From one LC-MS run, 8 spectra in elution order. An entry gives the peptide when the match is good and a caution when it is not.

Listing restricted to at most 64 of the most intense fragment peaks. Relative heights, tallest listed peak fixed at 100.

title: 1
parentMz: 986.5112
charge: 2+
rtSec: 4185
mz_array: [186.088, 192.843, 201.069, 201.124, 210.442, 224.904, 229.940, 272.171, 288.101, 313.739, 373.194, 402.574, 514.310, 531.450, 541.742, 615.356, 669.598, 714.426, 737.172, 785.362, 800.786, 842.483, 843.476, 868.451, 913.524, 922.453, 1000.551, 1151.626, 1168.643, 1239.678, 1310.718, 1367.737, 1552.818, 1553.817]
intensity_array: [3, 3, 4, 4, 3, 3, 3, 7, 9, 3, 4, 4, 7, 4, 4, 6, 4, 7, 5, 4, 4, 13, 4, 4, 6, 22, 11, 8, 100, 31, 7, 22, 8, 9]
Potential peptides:
- MSSLGQGAAPASAGAVTGGKPR selected as M+1, 99%
Calculated monoisotopic mass: 1970.0004 Da; Protein: Cytochrome b6-f complex iron-sulfur subunit (petC, Q9F722); Protein positions: 13-34; Organism: Chlorobaculum tepidum; Order taken from the database: M1-L4, G5-Q6, P10-A11, G14-A15, G18-K20, P21-R22
Assigned peaks: {"y2+": 272.17, "y5+": 514.31, "y6+": 615.36, "y7+": 714.43, "y9+": 842.48, "y10+": 913.52, "y11+": 1000.55, "y13+": 1168.64, "y14+": 1239.68, "y15+": 1310.72, "y16+": 1367.74, "y18+": 1552.82, "y13-NH3+": 1151.63, "y20-NH3++": 868.45, "b2-H2O+": 201.07, "b3-H2O+": 288.10, "b9-H2O+": 785.36, "internal GQ": 186.09, "internal SL": 201.12, "y18+ M+1": 1553.82}

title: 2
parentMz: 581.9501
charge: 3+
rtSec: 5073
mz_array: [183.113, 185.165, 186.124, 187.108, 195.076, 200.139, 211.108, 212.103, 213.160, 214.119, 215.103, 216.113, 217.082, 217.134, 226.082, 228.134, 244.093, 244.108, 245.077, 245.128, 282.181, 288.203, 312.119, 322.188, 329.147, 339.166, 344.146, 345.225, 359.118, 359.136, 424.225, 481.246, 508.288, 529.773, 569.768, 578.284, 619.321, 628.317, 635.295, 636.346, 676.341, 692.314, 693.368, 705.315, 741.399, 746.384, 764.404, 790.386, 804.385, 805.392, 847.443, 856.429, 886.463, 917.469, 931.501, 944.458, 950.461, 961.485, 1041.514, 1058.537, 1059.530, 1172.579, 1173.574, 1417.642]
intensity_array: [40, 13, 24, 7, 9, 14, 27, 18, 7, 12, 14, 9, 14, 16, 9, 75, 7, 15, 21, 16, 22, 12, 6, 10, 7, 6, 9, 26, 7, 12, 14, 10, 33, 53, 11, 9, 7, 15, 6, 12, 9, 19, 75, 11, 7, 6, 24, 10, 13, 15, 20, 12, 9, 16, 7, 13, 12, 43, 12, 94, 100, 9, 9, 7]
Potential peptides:
- LNVDENPN[-17.0265]TAGQYGIR, 70%
Assigned peaks: {"y2+": 288.20, "y3+": 345.23, "y4+": 508.29, "y5+": 636.35, "y6+": 693.37, "y7+": 764.40, "y10+": 1059.53, "y11+": 1173.57, "y13+": 1417.64, "b2+": 228.13, "y5-NH3+": 619.32, "y6-NH3+": 676.34, "y8-H2O+": 847.44, "y9-H2O+": 944.46, "y10-H2O+": 1041.51, "y11-H2O++": 578.28, "b2-NH3+": 211.11, "a2+": 200.14, "internal NV-CO": 186.12, "internal VD-CO": 187.11, "internal PN[-17.0265]": 195.08, "internal NP": 212.10, "internal NV": 214.12, "internal VD": 215.10, "internal DE-CO": 217.08, "internal EN-H2O": 226.08, "internal EN": 244.09, "internal DE": 245.08, "internal NVD": 329.15, "internal VDE": 344.15, "internal DEN": 359.12}

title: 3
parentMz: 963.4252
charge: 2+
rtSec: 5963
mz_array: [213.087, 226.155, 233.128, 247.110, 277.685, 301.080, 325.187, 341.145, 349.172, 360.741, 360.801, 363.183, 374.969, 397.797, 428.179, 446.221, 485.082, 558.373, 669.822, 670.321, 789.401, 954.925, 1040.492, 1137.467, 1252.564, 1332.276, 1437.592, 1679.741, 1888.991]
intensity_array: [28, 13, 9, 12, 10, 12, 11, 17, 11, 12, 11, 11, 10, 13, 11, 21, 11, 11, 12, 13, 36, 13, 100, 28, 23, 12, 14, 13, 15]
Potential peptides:
- VM[+15.9949]PDQSPDPYFQQW[+15.9949]R, 35%
Assigned peaks: {"y7+": 1040.49, "y9+": 1252.56, "y13+": 1679.74, "b2+": 247.11, "precursor-NH3++": 954.93, "internal PDQ": 341.15, "internal PDQS": 428.18}

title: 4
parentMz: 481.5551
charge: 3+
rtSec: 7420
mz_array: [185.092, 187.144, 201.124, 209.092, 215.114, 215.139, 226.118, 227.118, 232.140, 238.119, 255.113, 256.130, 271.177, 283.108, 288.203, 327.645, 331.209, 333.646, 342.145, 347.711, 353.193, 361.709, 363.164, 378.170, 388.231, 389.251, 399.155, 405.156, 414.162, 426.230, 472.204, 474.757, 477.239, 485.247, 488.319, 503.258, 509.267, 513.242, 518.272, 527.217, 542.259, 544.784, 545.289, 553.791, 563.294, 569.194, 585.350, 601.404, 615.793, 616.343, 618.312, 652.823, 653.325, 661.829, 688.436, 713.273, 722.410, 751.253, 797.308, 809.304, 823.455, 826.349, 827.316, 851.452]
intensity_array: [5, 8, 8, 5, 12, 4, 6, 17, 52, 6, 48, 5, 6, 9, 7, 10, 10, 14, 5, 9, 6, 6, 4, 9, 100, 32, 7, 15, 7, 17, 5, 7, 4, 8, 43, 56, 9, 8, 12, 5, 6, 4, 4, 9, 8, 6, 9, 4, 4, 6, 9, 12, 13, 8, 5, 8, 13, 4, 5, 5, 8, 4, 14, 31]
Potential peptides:
- NPFESIDIDGVGR plus an aluminium ion in place of three protons (+23.958 Da), site not determined, 40%
Assigned peaks: {"y2+": 232.14, "y3+": 331.21, "y4+": 388.23, "y5+": 503.26, "y6+": 616.34, "b7+": 827.32, "y2-NH3+": 215.11, "y5-H2O+": 485.25, "b3-NH3+": 342.15, "b7-H2O+": 809.30, "internal PFE[+23.9581]SID": 713.27}

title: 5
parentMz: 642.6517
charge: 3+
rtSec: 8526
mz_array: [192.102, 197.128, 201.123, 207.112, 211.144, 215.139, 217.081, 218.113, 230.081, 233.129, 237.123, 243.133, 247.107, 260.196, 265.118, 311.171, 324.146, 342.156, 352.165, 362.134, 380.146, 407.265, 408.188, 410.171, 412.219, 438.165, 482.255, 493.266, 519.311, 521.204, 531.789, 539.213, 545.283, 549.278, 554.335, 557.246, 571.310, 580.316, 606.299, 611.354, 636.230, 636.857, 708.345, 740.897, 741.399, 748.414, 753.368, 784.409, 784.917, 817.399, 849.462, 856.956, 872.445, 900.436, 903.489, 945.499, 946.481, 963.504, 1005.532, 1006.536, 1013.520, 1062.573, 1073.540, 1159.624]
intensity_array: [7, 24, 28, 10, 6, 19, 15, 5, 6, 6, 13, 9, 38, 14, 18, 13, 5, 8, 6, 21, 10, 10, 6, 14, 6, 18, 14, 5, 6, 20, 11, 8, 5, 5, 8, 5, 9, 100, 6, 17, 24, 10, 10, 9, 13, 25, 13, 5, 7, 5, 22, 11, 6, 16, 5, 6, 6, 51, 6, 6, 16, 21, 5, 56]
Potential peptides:
- [-18.0106]-EYYTDIPVNTHGFFLK, 75%
Assigned peaks: {"y2+": 260.20, "y3+": 407.27, "y4+": 554.34, "y5+": 611.35, "y6+": 748.41, "y7+": 849.46, "y8+": 963.50, "y8++": 482.26, "y9+": 1062.57, "y9++": 531.79, "y10+": 1159.62, "y10++": 580.32, "y11++": 636.86, "b3+": 438.17, "b4+": 539.21, "y8-H2O+": 945.50, "y8-NH3+": 946.48, "y10-H2O++": 571.31, "b4-H2O+": 521.20, "b5-H2O+": 636.23, "a2+": 247.11, "a3+": 410.17, "internal PV": 197.13, "internal IP": 211.14, "internal TD": 217.08, "internal YT-CO": 237.12, "internal YT": 265.12, "internal PVN": 311.17, "internal HGF": 342.16, "internal GFF": 352.17, "internal YTD-H2O": 362.13, "internal YTD": 380.15, "internal PVNT": 412.22, "internal PVNTH": 549.28, "internal PVNTHG": 606.30}

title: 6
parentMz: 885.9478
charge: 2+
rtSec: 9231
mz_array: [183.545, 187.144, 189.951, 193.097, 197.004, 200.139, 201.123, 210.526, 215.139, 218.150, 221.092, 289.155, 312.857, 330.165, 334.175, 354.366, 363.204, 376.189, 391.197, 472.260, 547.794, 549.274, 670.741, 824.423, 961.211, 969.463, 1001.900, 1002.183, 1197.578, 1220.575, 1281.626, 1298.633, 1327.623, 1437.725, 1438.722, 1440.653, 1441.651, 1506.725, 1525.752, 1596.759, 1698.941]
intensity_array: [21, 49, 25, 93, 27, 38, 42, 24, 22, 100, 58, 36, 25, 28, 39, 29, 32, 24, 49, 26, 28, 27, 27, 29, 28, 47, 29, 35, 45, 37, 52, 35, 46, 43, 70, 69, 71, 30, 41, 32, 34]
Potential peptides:
- GYLGVTIQDIDENIAK plus a sodium ion in place of a proton (+21.982 Da), site not determined, 90%
Protein: Serine protease (CT1447, Q8KCH4); Protein positions: 303-318; Organism: Chlorobaculum tepidum
Assigned peaks: {"y2+": 218.15, "y11+": 1281.63, "y13+": 1437.73, "b2+": 221.09, "b3+": 334.18, "b4+": 391.20, "b9+": 969.46, "b11+": 1197.58, "b13+": 1440.65, "y2-H2O+": 200.14, "y2-NH3+": 201.12, "b5-H2O+": 472.26, "a2+": 193.10, "a4+": 363.20, "internal TI-CO": 187.14, "internal TI": 215.14, "y13+ M+1": 1438.72, "b13+ M+1": 1441.65}

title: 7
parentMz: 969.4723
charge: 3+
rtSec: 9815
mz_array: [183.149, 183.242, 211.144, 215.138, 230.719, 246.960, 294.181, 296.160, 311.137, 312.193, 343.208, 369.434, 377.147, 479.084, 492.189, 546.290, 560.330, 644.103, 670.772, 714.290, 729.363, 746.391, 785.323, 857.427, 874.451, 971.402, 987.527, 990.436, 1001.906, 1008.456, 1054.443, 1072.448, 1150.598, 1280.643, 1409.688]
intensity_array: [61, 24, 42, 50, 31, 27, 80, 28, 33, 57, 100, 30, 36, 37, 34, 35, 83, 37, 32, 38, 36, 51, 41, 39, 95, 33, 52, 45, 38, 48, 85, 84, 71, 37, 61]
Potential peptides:
- TM[+15.9949]QAHEAWTPITLEEYLQADKWAR selected as M+2, 90%
Calculated monoisotopic mass: 2903.3912 Da; Protein: 1-deoxy-D-xylulose 5-phosphate reductoisomerase (dxr, Q8KG43); Protein positions: 351-374; Organism: Chlorobaculum tepidum; Order taken from the database: T1-Q3, A4-E6, P10-E15, A19-D20, K21-R24
Assigned peaks: {"y4+": 560.33, "y6+": 746.39, "y7+": 874.45, "y8+": 987.53, "y9+": 1150.60, "b3+": 377.15, "b6+": 714.29, "b7+": 785.32, "b8+": 971.40, "b9+": 1072.45, "y6-NH3+": 729.36, "y7-NH3+": 857.43, "b9-CH4SO+": 1008.46, "b9-H2O+": 1054.44, "internal PI-CO": 183.15, "internal PI": 211.14, "internal IT": 215.14, "internal TPI-H2O": 294.18, "internal TPI": 312.19}

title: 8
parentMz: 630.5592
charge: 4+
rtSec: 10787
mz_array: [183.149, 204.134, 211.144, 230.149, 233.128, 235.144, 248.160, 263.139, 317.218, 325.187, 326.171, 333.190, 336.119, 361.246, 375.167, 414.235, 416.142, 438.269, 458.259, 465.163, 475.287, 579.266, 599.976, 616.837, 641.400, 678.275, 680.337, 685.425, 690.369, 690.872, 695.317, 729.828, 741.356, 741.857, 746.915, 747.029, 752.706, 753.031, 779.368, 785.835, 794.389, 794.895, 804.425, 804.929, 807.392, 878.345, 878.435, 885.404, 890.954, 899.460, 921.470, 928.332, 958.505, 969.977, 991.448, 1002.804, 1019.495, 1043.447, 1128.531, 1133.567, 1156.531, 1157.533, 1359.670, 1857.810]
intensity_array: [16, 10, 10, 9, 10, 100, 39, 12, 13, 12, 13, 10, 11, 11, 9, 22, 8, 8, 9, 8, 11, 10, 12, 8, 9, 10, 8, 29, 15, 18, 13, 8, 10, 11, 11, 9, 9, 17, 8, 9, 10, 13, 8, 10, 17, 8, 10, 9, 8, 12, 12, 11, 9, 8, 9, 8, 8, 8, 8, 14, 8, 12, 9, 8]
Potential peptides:
- VYGDENPLDIFFREDPINITK, carrying an aluminium ion in place of three protons (+23.958 Da) at an undetermined site, 90%
Protein: arsenite-transporting ATPase (CT0980, Q8KDR5); Protein positions: 305-325; Organism: Chlorobaculum tepidum
Assigned peaks: {"y2+": 248.16, "y3+": 361.25, "y4+": 475.29, "y6+": 685.43, "y10++": 616.84, "y11++": 690.37, "y12++": 746.92, "y15++": 921.47, "y19+++": 753.03, "y20+++": 807.39, "b2+": 263.14, "b6+": 678.28, "y2-H2O+": 230.15, "y4-NH3+": 458.26, "y16-NH3++": 969.98, "a2+": 235.14, "internal NPL": 325.19, "internal DPI": 326.17, "internal YGD": 336.12, "internal GDEN": 416.14, "internal PINI": 438.27, "internal YGDE": 465.16, "y11++ M+1": 690.87}

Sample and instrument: The sample comes from Chlorobaculum tepidum TLS. The sample: material: whole cell lysate; time: 40 hours post incubation. Proteins were cut into peptides with trypsin. These are HCD spectra.